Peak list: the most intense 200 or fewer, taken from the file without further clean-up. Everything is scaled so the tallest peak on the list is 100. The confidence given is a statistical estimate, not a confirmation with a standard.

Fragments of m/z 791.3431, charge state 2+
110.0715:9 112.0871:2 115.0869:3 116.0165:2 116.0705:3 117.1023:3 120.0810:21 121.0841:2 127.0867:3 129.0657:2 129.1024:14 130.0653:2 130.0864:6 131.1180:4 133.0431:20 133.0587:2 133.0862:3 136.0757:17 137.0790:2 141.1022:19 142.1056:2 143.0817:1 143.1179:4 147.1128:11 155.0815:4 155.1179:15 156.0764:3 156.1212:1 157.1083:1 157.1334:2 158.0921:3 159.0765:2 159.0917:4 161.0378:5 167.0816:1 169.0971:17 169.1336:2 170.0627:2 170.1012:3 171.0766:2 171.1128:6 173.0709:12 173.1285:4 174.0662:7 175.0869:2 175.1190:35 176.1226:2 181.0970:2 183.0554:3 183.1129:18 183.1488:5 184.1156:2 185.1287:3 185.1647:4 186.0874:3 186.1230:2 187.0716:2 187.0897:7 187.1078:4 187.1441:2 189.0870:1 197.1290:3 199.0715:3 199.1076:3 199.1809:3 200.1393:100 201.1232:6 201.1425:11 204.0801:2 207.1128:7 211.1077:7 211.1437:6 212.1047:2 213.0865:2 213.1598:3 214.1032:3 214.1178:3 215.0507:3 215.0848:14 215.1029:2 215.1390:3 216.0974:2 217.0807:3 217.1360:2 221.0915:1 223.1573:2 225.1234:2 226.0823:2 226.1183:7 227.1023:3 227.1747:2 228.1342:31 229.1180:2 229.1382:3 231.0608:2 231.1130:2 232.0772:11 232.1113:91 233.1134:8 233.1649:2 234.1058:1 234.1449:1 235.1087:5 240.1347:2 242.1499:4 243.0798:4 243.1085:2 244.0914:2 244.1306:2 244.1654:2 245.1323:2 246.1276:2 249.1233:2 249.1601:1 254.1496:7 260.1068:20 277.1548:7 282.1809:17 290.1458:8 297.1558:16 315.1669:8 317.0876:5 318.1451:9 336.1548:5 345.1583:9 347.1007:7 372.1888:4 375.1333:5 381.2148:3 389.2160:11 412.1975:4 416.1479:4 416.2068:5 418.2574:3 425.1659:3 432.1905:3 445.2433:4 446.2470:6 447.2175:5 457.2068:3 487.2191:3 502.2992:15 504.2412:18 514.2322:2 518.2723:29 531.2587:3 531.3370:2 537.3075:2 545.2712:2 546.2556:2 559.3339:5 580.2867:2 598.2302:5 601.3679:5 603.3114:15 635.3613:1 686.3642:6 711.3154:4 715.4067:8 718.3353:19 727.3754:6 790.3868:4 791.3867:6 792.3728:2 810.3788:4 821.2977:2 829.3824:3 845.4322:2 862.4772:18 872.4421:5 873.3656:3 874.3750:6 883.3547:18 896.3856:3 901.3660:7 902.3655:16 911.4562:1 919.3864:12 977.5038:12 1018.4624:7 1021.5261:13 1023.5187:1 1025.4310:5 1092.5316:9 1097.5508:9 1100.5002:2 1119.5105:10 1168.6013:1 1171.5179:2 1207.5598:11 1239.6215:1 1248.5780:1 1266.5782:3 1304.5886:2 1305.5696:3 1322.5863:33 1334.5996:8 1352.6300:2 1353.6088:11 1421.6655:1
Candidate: C[Carbamidomethyl]VDDDDFNVIVDR - very strong, 99%
Modifications: carbamidomethylation on C1; Monoisotopic mass: 1580.6777 Da; Mass error: -3.8 ppm; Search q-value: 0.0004; Precursor neutral mass: 1580.672 Da
What each peak is:
* 175.1190 = y1
* 290.1458 = y2
* 389.2160 = y3
* 502.2992 = y4
* 601.3679 = y5
* 715.4067 = y6
* 862.4772 = y7
* 977.5038 = y8
* 1092.5316 = y9
* 1207.5598 = y10
* 1322.5863 = y11
* 1421.6655 = y12
* 260.1068 = b2
* 375.1333 = b3
* 157.1083 = y1-H2O
* 158.0921 = y1-NH3
* 372.1888 = y3-NH3
* 1305.5696 = y11-NH3
* 133.0431 = a1
* 232.1113 = a2
* 112.0871 = R-NH3 immonium
* 120.0810 = F immonium
* 121.0841 = F immonium iso1
* 176.1226 = y1 iso1
* 233.1134 = a2 iso1

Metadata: The study covers Spodoptera frugiperda and Trichoplusia ni. Recorded for this sample: strain: Sf21; material: cells; extract: tryptic peptides, high pH reversed-phase prefractionated; method: MaxQuant Andromeda peak list, HCD FTMS. Digestion protease: trypsin. Note that fragments of known charge are reported as if singly charged.